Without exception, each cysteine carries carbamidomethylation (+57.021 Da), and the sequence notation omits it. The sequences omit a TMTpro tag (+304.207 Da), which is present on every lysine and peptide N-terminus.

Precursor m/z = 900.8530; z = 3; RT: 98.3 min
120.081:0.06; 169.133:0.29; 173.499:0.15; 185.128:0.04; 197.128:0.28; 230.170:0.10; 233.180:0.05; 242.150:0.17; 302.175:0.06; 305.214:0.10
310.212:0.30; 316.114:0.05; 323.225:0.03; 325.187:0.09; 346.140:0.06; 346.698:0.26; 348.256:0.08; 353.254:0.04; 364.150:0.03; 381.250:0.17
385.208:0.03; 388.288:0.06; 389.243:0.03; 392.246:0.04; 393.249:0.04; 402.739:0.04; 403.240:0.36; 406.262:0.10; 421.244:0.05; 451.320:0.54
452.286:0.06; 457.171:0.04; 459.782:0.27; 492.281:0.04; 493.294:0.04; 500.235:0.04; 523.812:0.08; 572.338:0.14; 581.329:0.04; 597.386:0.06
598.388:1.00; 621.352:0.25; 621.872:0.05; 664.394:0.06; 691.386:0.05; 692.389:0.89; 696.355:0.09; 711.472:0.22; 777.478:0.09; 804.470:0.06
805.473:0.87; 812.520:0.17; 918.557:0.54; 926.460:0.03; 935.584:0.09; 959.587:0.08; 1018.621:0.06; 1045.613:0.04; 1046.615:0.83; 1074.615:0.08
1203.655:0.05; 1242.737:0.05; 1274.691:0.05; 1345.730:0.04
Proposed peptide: TSQAILQPVLAAEDFTIFK, probability 99%
Modifications: only the fixed ones | Formula: C113[13C]14H204N24[15N]4O35 | Monoisotopic mass: 2699.5395 Da | Bond coverage: 17 of 18 | Species: Rattus norvegicus | Neutral mass: 2699.537 Da | Order not fixed by the main ion series: P8-V9
Annotation: 598.388 (y2); 692.389 (b4); 805.473 (b5); 1046.615 (b7); 451.320 (y1); 918.557 (b6); 310.212 (internal PVL); 169.133 (internal PV-CO); 197.128 (internal PV); 621.352 (b3); 711.472 (y3); 242.150 (internal LQ); 381.250 (internal PVLA); 812.520 (y4); 305.214 (cleaved tag); 406.262 (b1); 325.187 (internal QPV); 777.478 (a5); 1074.615 (y6); 959.587 (y5); 1018.621 (a7); 120.081 (F immonium); 346.140 (internal DFT-H2O); 664.394 (a4); 452.286 (internal ILQP); 316.114 (internal AED); 1203.655 (y7); 1242.737 (b9); 1274.691 (y8); 493.294 (b2); 581.329 (internal PVLAAE); 1345.730 (y9); 185.128 (internal AI); 385.208 (internal LAAE); 364.150 (internal DFT)

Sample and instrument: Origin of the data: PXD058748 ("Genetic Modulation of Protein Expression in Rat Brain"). The origin of the sample is Rattus norvegicus. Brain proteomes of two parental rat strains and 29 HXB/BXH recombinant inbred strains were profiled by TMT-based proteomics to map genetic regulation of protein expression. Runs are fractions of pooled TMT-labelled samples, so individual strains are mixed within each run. Recorded for this sample: material: whole brain. The proteins had been digested by trypsin. Mass spectrometer Orbitrap Fusion, fragmentation HCD.